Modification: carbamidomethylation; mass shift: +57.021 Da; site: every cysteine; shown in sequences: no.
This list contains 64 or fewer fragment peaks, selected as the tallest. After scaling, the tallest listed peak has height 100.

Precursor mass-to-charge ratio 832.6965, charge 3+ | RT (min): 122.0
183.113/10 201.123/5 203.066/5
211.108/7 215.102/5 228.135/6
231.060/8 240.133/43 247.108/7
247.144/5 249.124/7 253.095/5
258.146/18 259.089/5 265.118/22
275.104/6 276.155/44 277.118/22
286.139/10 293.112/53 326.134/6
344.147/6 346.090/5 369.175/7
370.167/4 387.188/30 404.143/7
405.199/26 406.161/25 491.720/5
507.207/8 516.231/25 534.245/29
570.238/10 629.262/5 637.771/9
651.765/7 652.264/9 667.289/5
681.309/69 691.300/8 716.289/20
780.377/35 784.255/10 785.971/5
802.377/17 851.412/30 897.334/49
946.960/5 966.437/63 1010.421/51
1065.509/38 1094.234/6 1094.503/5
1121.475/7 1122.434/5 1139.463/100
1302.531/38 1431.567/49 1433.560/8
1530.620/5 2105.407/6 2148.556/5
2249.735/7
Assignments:
276.155 → y2 +KE
405.199 → y3 +E
534.245 → y4 +E
681.309 → y5 +F
780.377 → y6 +V
851.412 → y7 +A
966.437 → y8 +D
1065.509 → y9 +V
231.060 → b2 +N(+0.98)D
346.090 → b3 +D
784.255 → b6 +WDH
897.334 → b7 +L
1010.421 → b8 +L
1139.463 → b9 +E
570.238 → b9(2+)
1302.531 → b10 +Y
651.765 → b10(2+)
1431.567 → b11 +E
716.289 → b11(2+)
1530.620 → b12 +V
258.146 → y2-H2O
387.188 → y3-H2O
516.231 → y4-H2O
1122.434 → b9-NH3
203.066 → a2
215.102 → internal VD
247.144 → internal VF
249.124 → internal FE-CO
253.095 → internal DH
265.118 → internal EY-CO
275.104 → internal EY-H2O
277.118 → internal FE
286.139 → internal VDA
293.112 → internal EY
326.134 → internal EVD-H2O
344.147 → internal EVD
406.161 → internal FEE
507.207 → internal YEVD
652.264 → b10(2+) 13C
ID: N(+0.98)DDWDHLLEYEVDAVFEEKE
Confidence in the match: near certain, 98%
Other candidates: none close
Mass error: +1.0 ppm
Share of listed intensity explained: 83%
Bonds covered: 15 of 19
Measured neutral mass: 2495.068 Da
Order not shown by the fragments: N1-D2, W4-H6, K19-E20

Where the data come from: The study covers Escherichia coli and Bacillus subtilis subsp. subtilis 6051-HGW. Recorded for this sample: strain: ATCC 6051; material: cells; medium: Bacillus minimal medium with glucose; treatment: glucose-2-13C labeling; dose: 0% 13C2 glucose (natural abundance). Protein cleavage by trypsin. Note that the data were acquired on Q Exactive Plus with HCD fragmentation.